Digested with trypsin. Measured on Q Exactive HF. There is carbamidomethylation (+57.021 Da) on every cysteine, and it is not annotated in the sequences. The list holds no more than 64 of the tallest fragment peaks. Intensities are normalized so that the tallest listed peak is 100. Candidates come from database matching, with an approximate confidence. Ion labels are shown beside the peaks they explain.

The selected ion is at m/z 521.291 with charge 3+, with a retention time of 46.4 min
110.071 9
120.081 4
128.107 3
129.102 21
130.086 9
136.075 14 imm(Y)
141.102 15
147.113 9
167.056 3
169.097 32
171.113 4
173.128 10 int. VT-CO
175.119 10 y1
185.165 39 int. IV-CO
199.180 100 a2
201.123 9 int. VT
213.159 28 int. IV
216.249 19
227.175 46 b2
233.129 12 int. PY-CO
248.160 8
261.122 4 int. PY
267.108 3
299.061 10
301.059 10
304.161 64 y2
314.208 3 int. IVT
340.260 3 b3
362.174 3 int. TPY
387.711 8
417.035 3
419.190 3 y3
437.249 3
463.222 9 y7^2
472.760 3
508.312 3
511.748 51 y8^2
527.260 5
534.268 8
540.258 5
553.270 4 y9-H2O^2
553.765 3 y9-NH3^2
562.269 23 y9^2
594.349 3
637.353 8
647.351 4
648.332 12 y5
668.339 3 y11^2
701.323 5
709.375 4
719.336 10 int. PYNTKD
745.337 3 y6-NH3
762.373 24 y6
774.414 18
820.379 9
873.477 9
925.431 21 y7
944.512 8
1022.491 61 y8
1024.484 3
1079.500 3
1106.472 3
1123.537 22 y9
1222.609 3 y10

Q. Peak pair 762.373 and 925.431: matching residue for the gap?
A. Here the gap is 163.058, a match for tyrosine (Y) with its residue mass of 163.063.

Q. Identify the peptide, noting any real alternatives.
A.
* LIIVTPYNTKDER - 99%

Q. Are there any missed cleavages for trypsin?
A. Missed sites: 1, after K10.

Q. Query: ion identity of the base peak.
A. The ion a2 accounts for m/z 199.180: the first 2 residues (LI), charge 1+, minus CO.

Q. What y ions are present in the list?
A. y1, y2, y3, y5, y6, y7, y8, y9, y10 and y11.

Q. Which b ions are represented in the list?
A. b2 and b3.